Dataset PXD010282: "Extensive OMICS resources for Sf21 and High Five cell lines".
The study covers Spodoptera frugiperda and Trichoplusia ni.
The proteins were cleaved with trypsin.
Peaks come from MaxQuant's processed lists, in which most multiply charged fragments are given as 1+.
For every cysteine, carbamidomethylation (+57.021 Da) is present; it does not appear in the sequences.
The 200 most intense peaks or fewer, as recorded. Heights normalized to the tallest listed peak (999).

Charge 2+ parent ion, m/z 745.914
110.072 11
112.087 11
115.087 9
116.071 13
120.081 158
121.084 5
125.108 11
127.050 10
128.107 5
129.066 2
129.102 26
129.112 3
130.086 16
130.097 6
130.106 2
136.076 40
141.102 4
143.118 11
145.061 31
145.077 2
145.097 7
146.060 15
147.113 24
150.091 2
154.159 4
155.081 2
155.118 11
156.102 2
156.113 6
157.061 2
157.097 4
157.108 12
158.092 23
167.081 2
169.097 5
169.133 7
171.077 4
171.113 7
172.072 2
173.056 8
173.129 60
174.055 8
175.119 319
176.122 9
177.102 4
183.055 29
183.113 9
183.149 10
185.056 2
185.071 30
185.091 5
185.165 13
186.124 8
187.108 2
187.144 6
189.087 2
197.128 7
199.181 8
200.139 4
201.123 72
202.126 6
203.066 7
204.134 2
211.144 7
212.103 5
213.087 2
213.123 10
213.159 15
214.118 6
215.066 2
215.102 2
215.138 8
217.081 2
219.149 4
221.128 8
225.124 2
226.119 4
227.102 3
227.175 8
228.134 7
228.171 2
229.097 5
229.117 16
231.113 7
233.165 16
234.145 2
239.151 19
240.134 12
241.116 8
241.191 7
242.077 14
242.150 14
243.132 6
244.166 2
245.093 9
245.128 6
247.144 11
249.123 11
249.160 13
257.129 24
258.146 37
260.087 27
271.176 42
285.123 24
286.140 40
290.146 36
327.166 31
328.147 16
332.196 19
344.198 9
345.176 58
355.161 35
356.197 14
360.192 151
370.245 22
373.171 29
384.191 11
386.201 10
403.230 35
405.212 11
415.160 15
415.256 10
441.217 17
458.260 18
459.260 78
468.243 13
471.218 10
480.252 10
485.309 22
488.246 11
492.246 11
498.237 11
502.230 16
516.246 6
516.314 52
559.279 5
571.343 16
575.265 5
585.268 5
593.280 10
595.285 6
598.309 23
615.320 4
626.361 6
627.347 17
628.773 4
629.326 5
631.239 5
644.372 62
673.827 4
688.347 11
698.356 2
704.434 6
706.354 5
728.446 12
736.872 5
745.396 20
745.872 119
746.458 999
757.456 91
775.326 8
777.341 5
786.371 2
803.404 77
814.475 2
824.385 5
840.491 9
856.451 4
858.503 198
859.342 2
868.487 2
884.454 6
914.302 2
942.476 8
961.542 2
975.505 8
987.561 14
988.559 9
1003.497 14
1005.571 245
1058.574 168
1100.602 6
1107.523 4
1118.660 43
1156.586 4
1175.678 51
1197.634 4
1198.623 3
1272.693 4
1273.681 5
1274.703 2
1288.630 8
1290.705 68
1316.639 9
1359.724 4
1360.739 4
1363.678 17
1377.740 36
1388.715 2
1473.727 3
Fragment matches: 175.119 [y1]; 290.146 [y2]; 403.230 [y3]; 516.314 [y4]; 644.372 [y5]; 757.456 [y6]; 858.503 [y7]; 1005.571 [y8]; 1118.660 [y9]; 1175.678 [y10]; 1290.705 [y11]; 1377.740 [y12]; 201.123 [b2]; 373.171 [b4]; 975.505 [b9]; 157.108 [y1-H2O]; 158.092 [y1-NH3]; 386.201 [y3-NH3]; 626.361 [y5-H2O]; 627.347 [y5-NH3]; 840.491 [y7-H2O]; 987.561 [y8-H2O]; 1272.693 [y11-H2O]; 1273.681 [y11-NH3]; 1359.724 [y12-H2O]; 183.113 [b2-H2O]; 355.161 [b4-H2O]; 468.243 [b5-H2O]; 173.129 [a2]; 345.176 [a4]; 143.118 [GL-CO internal]; 145.061 [N(+0.98)G-CO internal]; 171.113 [GL internal]; 173.056 [N(+0.98)G internal]; 185.056 [SN(+0.98)-H2O internal]; 187.144 [TL-CO internal]; 197.128 [TL-H2O internal]; 199.181 [LI-CO internal]; 203.066 [SN(+0.98) internal]; 215.138 [TL internal]; 221.128 [FT-CO internal]; 227.175 [LI internal]; 229.117 [ID internal]; 231.113 [FT-H2O internal]; 242.077 [SN(+0.98)G-H2O internal]; 242.150 [LQ internal]; 249.123 [FT internal]; 260.087 [SN(+0.98)G internal]; 286.140 [N(+0.98)GL internal]; 112.087 [immonium R-NH3]; 120.081 [immonium F]; 129.112 [immonium R]; 121.084 [immonium F 13C]; 176.122 [y1 13C]; 202.126 [b2 13C]; 988.559 [y8-H2O 13C]
Match: LSN(+0.98)GLFTLQLIDR, very strong
Modified residues: deamidation on N3 | Elemental formula: C67H111N17O21 | Theoretical neutral mass: 1489.8140 Da | Matched intensity: 42% | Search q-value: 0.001 | Measured neutral mass: 1489.813 Da